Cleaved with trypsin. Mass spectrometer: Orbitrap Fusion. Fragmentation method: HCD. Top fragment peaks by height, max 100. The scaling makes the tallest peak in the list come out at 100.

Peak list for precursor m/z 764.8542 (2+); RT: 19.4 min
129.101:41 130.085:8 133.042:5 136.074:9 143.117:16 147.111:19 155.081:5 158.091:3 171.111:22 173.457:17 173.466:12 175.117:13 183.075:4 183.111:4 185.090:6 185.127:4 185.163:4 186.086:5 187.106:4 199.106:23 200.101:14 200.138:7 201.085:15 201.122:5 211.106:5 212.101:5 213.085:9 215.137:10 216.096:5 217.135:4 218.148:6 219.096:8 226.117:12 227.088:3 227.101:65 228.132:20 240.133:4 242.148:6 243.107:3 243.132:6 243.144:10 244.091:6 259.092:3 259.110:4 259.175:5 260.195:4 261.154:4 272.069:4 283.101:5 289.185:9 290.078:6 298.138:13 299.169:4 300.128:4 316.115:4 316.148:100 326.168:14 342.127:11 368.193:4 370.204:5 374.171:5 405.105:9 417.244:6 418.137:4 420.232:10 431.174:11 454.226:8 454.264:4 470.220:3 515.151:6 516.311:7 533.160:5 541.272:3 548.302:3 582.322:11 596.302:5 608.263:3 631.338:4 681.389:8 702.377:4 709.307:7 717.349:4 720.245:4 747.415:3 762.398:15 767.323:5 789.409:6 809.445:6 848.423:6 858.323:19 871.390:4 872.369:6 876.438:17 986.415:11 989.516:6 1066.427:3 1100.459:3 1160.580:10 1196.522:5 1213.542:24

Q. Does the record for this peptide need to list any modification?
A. Yes, namely carbamidomethylation on C8.

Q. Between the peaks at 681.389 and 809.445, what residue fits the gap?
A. That is a gap of 128.056, so it matches glutamine (Q) (residue mass 128.059).

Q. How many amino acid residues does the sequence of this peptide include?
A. Peptide length = 13 residues.

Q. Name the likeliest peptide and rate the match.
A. INKPEVQC(cam)EDPEA - 99%

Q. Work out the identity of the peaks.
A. y3 = 316.148, b10 = 1213.542, b2 = 228.132, y2-H2O = 201.085, internal-PEV = 326.168, y3-H2O = 298.138, y4 = 431.174, b5 = 582.322, internal-EDP = 342.127, internal-C(cam)ED = 405.105, b6 = 681.389, y2 = 219.096, internal-PEVQ = 454.226, a2 = 200.138, b7 = 809.445, b2-NH3 = 211.106, b10-NH3 = 1196.522, internal-QC(cam)ED = 533.160, immonium C(cam) = 133.042, y6 = 720.245, internal-KPEV = 454.264, internal-QC(cam)E = 418.137

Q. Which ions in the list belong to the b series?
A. b2, b5, b6, b7 and b10.

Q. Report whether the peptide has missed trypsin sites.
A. Zero missed sites.